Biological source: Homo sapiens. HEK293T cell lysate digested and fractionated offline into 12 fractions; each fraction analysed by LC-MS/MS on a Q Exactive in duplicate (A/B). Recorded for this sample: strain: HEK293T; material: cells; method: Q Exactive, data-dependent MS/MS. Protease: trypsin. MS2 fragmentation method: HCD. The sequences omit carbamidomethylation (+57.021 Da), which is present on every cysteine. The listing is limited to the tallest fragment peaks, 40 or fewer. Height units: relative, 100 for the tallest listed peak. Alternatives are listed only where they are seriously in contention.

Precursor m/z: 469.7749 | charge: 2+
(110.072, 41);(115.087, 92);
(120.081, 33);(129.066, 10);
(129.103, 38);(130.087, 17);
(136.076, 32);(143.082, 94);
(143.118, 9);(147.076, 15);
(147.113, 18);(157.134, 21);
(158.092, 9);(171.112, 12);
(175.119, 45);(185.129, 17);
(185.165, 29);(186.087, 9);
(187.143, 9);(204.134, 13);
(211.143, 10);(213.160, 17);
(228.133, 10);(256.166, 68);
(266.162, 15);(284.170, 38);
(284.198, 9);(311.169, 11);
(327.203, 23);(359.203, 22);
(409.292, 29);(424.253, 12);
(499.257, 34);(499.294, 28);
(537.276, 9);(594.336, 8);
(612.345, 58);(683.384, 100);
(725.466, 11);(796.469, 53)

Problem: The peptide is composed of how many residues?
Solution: It contains 8 residues.

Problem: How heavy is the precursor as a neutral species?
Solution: 937.535 Da, found by subtracting 1.00728 from the m/z and multiplying the difference by 2.

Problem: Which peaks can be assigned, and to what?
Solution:
mz,ion
110.072,immonium H
115.087,a1
129.103,y1-H2O
130.087,y1-NH3
143.082,b1
147.113,y1
157.134,internal LA-CO
185.129,internal LA
256.166,b2
266.162,y2-H2O
284.170,y2
327.203,b3
594.336,y5-H2O
612.345,y5
683.384,y6
796.469,y7

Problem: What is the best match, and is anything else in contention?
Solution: [Carbamyl]-VLALSQHK (99%)

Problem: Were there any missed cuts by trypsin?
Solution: No.

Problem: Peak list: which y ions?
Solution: y1, y2, y5, y6 and y7.

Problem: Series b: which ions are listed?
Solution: b1, b2 and b3.

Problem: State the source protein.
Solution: Pumilio homolog 2 (PUM2, Q8TB72), residues 949 to 956.